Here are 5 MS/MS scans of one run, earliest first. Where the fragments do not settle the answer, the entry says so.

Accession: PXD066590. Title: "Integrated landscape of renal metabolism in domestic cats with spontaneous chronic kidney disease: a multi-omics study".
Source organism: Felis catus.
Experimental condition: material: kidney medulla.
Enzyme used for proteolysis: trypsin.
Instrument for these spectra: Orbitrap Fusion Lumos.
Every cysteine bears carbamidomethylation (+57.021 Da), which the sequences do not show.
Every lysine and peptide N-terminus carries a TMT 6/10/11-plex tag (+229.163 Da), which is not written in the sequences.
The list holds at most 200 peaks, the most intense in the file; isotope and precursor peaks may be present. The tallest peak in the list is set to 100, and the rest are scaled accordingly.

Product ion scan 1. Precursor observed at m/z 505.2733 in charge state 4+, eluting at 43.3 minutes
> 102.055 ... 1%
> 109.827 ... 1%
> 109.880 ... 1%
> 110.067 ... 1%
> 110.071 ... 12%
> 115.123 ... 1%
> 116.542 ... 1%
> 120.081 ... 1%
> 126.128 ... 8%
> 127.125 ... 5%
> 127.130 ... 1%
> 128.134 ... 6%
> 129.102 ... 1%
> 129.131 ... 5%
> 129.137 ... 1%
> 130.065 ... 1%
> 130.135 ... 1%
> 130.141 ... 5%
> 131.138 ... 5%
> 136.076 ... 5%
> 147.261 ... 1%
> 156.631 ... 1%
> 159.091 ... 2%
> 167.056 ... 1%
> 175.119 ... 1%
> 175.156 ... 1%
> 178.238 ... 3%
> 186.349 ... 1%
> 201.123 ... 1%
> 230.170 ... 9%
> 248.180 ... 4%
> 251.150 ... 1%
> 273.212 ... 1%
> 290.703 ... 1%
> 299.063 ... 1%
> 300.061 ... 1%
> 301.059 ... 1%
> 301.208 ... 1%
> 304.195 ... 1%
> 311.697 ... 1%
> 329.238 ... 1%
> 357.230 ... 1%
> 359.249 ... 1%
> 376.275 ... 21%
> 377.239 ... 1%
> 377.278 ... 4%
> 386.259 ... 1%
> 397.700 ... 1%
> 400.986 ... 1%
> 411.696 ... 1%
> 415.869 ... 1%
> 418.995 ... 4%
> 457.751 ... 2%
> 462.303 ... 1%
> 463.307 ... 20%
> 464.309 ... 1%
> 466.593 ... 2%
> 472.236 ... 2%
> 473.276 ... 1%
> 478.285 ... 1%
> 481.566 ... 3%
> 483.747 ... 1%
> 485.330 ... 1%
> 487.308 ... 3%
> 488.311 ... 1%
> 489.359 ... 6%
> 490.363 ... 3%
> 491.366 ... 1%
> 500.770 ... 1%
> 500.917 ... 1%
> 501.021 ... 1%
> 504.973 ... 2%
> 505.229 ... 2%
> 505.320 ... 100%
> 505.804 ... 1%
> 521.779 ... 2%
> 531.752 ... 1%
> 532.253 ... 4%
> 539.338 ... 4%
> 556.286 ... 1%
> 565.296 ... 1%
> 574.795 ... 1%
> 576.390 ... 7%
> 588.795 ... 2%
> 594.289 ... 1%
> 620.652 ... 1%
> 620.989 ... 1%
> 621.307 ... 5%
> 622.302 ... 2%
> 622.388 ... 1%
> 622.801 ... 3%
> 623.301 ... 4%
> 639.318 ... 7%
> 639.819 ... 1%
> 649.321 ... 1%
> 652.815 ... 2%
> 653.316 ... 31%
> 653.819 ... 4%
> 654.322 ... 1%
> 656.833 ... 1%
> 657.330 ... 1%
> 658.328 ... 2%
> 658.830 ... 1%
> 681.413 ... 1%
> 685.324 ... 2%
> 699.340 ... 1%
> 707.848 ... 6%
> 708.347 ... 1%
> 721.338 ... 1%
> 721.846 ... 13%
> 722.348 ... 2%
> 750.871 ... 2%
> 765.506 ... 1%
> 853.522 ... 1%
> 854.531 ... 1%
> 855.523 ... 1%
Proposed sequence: FEDGNRN(+0.98)LEHLSK
Estimated probability: 0.65
Not ruled out: FEDGN(+0.98)RNLEHLSK 0.35
The site of the modification is ambiguous.
Taxon: Felis catus
Matched peaks for the leading candidate:
102.055	imm. E
110.071	imm. H
120.081	imm. F
126.128	reporter ion
127.125	reporter ion
127.130	reporter ion
128.134	reporter ion
129.131	reporter ion
129.137	reporter ion
130.135	reporter ion
130.141	reporter ion
131.138	reporter ion
201.123	int(LS)
230.170	tag ion
251.150	int(HL)
357.230	y4(2+)
359.249	y1-NH3
376.275	y1
377.239	b1
377.278	y1+i
463.307	y2
464.309	y2+i
466.593	y10(3+)
481.566	b10(3+)
500.770	p-H2O(4+)
501.021	p-NH3(4+)
532.253	b7(2+)
576.390	y3
588.795	b8(2+)
621.307	b3
653.316	b9(2+)
653.819	b9(2+)+i
654.322	b9(2+)+2i
721.846	b10(2+)
722.348	b10(2+)+i

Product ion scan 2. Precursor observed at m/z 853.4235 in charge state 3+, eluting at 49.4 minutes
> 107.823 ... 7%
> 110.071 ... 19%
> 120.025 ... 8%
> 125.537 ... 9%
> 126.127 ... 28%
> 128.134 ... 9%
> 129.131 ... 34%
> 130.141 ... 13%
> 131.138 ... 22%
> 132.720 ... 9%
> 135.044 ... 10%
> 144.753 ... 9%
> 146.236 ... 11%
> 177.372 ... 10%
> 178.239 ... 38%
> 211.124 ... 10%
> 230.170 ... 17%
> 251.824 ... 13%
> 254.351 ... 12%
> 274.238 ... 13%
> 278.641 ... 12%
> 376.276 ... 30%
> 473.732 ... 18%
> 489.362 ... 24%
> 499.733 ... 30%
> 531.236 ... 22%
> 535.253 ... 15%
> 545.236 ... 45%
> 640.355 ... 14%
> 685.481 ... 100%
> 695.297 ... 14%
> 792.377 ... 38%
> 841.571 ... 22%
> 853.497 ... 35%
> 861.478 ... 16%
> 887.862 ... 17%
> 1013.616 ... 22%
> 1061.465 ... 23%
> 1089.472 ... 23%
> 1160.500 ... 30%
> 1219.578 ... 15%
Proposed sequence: EVSSCHCAPCQGN(+0.98)GVPVLK
Estimated probability: 0.85
Not ruled out: anything else 0.15
Elemental formula: C101[13C]8H178N28[15N]2O34S3 | Taxon: Felis catus
Matched peaks:
110.071	imm. H
126.127	reporter ion
128.134	reporter ion
129.131	reporter ion
130.141	reporter ion
131.138	reporter ion
230.170	tag ion
376.276	y1
489.362	y2
545.236	b7(2+)
685.481	y4
792.377	b5
841.571	y6
887.862	b14(2+)
1013.616	y8
1061.465	a7
1089.472	b7
1160.500	b8

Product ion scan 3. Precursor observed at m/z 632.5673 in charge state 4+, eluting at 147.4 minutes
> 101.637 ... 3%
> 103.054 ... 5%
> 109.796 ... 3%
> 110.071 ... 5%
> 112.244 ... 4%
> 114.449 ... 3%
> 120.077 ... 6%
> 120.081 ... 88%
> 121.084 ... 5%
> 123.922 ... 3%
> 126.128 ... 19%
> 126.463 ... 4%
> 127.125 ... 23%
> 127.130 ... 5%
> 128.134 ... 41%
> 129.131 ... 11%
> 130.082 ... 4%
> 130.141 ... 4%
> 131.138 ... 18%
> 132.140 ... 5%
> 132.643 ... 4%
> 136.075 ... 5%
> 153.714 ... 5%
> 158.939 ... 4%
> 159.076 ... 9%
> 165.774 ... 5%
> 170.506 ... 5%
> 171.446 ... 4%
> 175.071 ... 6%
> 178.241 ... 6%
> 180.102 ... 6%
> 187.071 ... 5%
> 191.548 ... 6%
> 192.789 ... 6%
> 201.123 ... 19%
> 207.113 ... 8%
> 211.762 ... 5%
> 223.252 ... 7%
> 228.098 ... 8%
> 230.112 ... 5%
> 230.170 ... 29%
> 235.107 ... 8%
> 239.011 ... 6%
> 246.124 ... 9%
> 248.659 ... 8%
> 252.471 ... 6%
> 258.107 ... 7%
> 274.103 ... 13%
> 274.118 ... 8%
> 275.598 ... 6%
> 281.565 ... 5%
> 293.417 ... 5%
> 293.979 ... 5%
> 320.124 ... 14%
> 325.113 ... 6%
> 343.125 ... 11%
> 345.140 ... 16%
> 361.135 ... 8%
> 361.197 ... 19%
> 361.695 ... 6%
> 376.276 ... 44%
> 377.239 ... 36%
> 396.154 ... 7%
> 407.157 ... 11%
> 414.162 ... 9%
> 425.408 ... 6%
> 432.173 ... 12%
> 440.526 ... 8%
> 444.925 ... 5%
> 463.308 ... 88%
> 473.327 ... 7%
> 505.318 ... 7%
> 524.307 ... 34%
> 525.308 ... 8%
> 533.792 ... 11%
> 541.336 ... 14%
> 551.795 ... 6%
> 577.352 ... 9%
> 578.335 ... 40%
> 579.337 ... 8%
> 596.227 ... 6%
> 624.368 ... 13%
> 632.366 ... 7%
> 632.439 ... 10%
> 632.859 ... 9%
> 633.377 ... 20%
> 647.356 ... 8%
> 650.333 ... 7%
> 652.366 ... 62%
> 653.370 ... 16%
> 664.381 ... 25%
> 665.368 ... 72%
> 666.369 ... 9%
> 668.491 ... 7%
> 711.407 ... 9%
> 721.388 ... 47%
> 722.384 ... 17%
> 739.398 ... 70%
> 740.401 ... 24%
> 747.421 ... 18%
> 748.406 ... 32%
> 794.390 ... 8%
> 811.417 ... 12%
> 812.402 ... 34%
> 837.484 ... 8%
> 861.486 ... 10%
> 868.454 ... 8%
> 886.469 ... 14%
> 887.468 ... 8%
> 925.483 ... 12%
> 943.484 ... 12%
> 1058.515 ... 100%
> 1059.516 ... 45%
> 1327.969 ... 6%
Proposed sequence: FFQSFGDLSSADAIM(+15.99)SN(+0.98)SK
Estimated probability: 0.98
Elemental formula: C106[13C]8H173N23[15N]2O37S | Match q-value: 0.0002 | Taxon: Felis catus
Matched peaks:
120.081	imm. F
121.084	imm. F+i
126.128	reporter ion
127.125	reporter ion
127.130	reporter ion
128.134	reporter ion
129.131	reporter ion
130.141	reporter ion
131.138	reporter ion
159.076	int(SA)
175.071	int(SS)
187.071	int(AD)
201.123	int(LS)
207.113	int(SF-CO)
230.170	tag ion
235.107	int(SF)
258.107	int(ADA)
274.103	int(SAD)
320.124	int(FGD)
345.140	int(SADA)
361.135	int(SSAD)
376.276	y1
377.239	b1
407.157	int(SFGD)
463.308	y2
524.307	b2
525.308	b2+i
578.335	y3
579.337	y3+i
624.368	a3
647.356	y4-H2O
652.366	b3
653.370	b3+i
665.368	y4
666.369	y4+i
711.407	a4
721.388	b4-H2O
739.398	b4
740.401	b4+i
748.406	y5-CH4SO
794.390	y5-H2O
812.402	y5
861.486	y6-CH4SO
868.454	b5-H2O
886.469	b5
887.468	b5+i
925.483	y6
943.484	b6
1058.515	b7
1059.516	b7+i

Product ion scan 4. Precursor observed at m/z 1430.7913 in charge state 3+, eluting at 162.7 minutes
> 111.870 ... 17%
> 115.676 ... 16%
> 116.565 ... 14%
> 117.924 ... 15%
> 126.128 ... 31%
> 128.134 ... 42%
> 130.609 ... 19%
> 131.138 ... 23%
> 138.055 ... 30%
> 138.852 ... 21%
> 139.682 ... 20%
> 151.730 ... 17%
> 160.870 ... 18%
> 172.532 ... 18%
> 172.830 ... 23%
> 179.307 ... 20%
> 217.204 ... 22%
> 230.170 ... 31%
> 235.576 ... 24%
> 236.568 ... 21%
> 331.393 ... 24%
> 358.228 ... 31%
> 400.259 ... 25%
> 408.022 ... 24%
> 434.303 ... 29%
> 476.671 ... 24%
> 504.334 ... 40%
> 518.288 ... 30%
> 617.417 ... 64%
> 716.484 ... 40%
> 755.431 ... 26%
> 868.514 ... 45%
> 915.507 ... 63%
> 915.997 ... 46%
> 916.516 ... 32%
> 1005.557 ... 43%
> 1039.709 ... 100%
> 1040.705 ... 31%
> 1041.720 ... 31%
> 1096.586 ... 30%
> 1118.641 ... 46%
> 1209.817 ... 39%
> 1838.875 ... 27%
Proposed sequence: QAPQTIHLPSGEILDVFDAAEQYQQAGLPLIVLAGK selected as M+1
Estimated probability: 0.90
Elemental formula: C190[13C]8H316N46[15N]2O57 | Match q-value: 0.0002 | Taxon: Felis catus
Matched peaks:
126.128	reporter ion
128.134	reporter ion
131.138	reporter ion
230.170	tag ion
358.228	b1
504.334	y3
617.417	y4
716.484	y5
755.431	b5
868.514	b6
915.507	b15(2+)
1005.557	b7
1039.709	y8
1040.705	y8+i
1118.641	b8
1209.817	y10

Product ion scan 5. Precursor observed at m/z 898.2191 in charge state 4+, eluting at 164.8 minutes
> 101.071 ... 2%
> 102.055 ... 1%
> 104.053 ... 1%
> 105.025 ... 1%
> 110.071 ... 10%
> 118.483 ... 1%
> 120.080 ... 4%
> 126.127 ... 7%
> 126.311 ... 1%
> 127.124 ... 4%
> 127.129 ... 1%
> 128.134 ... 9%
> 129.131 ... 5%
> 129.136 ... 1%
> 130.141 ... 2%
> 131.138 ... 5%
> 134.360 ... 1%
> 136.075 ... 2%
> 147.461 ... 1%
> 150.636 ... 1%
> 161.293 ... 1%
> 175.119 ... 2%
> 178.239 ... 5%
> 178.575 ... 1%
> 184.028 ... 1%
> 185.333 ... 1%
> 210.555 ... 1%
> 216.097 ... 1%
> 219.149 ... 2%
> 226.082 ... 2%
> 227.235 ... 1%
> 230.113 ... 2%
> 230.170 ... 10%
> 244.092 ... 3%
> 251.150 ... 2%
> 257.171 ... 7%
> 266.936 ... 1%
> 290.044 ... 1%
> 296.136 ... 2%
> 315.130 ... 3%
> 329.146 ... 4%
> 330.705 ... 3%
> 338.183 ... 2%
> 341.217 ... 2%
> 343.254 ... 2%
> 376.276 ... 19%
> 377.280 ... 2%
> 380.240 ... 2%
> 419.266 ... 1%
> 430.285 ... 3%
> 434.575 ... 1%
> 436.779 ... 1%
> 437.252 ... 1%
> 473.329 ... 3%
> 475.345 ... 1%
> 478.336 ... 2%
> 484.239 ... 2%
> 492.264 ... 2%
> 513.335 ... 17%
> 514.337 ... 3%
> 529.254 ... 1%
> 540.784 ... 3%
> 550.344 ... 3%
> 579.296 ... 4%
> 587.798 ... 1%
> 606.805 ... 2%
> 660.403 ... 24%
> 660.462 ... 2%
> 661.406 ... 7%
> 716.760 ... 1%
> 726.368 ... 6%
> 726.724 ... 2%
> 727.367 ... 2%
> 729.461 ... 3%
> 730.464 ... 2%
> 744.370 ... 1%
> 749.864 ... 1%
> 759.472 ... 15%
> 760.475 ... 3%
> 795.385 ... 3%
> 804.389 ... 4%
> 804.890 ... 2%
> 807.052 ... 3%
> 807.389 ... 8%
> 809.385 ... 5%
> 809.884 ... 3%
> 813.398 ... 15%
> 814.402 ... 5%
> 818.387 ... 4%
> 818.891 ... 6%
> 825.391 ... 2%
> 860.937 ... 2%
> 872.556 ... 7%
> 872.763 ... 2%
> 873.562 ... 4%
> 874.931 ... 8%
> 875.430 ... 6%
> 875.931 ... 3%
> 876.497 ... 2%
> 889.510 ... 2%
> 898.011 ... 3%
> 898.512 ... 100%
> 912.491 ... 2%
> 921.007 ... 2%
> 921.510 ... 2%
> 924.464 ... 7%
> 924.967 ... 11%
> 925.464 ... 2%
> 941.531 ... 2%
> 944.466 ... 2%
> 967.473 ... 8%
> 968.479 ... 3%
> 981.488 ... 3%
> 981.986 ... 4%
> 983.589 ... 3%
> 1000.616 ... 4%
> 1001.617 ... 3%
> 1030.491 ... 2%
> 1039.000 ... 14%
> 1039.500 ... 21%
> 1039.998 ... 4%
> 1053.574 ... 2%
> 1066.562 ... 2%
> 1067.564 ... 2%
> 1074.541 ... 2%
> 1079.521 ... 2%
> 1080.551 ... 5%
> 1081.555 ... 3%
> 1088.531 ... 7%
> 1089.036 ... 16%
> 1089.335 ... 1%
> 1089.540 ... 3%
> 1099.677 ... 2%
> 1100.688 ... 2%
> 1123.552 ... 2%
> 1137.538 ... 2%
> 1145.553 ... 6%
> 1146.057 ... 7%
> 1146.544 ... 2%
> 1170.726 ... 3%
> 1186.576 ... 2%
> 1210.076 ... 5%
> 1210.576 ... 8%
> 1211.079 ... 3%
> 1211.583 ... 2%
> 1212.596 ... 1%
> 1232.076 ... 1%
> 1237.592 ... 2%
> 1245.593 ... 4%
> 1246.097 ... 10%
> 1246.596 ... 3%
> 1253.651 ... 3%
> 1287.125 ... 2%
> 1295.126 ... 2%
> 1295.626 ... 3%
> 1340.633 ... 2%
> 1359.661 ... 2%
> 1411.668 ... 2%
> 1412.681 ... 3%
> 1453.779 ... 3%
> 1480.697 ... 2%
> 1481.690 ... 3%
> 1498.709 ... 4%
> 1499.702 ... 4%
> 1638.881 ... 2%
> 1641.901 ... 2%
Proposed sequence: DFSFSPGLMEASHIVNDVNEAVQLVFHK selected as M+1
Estimated probability: 0.99
Elemental formula: C157[13C]8H252N38[15N]2O47S | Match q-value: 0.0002 | Taxon: Felis catus
Matched peaks:
101.071	imm. Q
102.055	imm. E
104.053	imm. M
110.071	imm. H
120.080	imm. F
126.127	reporter ion
127.124	reporter ion
127.129	reporter ion
128.134	reporter ion
129.131	reporter ion
129.136	reporter ion
130.141	reporter ion
131.138	reporter ion
216.097	int(NE-CO)
226.082	int(NE-H2O)
230.170	tag ion
244.092	int(NE)
251.150	int(HI)
257.171	y2(2+)
296.136	int(ASH)
315.130	int(NEA)
329.146	int(VND)
330.705	y3(2+)
338.183	int(SHI)
341.217	int(VQL)
376.276	y1
377.280	y1+i
380.240	y4(2+)
436.779	y5(2+)
437.252	int(SHIV)
492.264	b2
513.335	y2
514.337	y2+i
550.344	y7(2+)
579.296	b3
660.403	y3
661.406	y3+i
726.368	b4
727.367	b4+i
759.472	y4
760.475	y4+i
795.385	b5-H2O
809.385	b13-H2O(2+)
809.884	b13-H2O(2+)+i
813.398	b5
814.402	b5+i
818.387	b13(2+)
818.891	b13(2+)+i
872.556	y5
873.562	y5+i
874.931	b14(2+)
875.430	b14(2+)+i
875.931	b14(2+)+2i
912.491	y14-NH3(2+)
921.007	y14(2+)
921.510	y14(2+)+i
924.464	b15(2+)
924.967	b15(2+)+i
925.464	b15(2+)+2i
967.473	b7
968.479	b7+i
981.488	b16(2+)
981.986	b16(2+)+i
983.589	y6-NH3
1000.616	y6
1001.617	y6+i
1030.491	b17-NH3(2+)
1039.000	b17(2+)
1039.500	b17(2+)+i
1039.998	b17(2+)+2i
1079.521	b18-H2O(2+)
1080.551	b8
1081.555	b8+i
1088.531	b18(2+)
1089.036	b18(2+)+i
1089.540	b18(2+)+2i
1099.677	y7
1100.688	y7+i
1145.553	b19(2+)
1146.057	b19(2+)+i
1170.726	y8
1210.076	b20(2+)
1210.576	b20(2+)+i
1211.079	b20(2+)+2i
1211.583	b20(2+)+3i
1245.593	b21(2+)
1246.097	b21(2+)+i
1246.596	b21(2+)+2i
1295.126	b22(2+)
1295.626	b22(2+)+i
1340.633	b10
1411.668	b11
1412.681	b11+i
1480.697	b12-H2O
1481.690	b12-H2O+i
1498.709	b12
1499.702	b12+i